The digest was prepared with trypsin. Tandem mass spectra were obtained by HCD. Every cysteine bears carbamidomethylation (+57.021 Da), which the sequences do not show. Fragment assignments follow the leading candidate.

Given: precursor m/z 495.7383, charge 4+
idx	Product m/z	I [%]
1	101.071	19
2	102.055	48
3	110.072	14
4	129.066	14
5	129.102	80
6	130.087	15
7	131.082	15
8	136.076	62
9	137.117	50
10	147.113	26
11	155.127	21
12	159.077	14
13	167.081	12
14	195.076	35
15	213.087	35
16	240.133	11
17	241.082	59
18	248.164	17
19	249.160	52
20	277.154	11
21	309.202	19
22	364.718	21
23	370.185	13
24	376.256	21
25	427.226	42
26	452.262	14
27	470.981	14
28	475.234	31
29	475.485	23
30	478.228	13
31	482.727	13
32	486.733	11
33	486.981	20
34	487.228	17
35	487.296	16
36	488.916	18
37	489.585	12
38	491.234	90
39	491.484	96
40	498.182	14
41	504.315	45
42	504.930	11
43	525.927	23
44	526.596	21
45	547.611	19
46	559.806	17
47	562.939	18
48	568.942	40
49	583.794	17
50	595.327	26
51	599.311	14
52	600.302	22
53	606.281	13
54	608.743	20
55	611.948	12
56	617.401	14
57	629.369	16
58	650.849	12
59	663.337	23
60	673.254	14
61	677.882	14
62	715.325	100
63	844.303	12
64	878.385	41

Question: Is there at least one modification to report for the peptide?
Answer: Yes. On the peptide: oxidation on M5.

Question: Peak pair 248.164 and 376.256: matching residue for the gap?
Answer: The gap equals 128.092 and corresponds to lysine (K), which has a residue mass of 128.095.

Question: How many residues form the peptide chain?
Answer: Number of residues: 16.

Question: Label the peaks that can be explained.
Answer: [(147.113, "y(1)"), (248.164, "y(2)"), (376.256, "y(3)"), (504.315, "y(4)"), (617.401, "y(5)"), (309.202, "y(5)++"), (559.806, "y(9)++"), (595.327, "y(10)++"), (488.916, "y(12)+++"), (611.948, "b(15)+++"), (129.102, "y(1)-H2O"), (130.087, "y(1)-NH3"), (487.296, "y(4)-NH3"), (364.718, "y(6)-H2O++"), (650.849, "y(11)-NH3++"), (241.082, "b(2)-NH3"), (498.182, "b(4)-H2O"), (844.303, "b(7)-H2O"), (608.743, "b(10)-H2O++"), (673.254, "b(11)-H2O++"), (101.071, "a(1)"), (491.234, "p-H2O++++"), (491.484, "p-NH3++++"), (475.234, "M(+15.99)QAK internal"), (102.055, "immonium E")]

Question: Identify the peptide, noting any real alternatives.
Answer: QEEEM(+15.99)QAKEDELQKTK (confident, 99%)

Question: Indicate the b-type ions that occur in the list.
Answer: b15.

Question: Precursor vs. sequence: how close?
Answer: The m/z should be 495.7361 in theory, so the error is +4.4 ppm.

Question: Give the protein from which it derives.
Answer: Myosin-11 (MYH11, P35749), residues 850 to 865.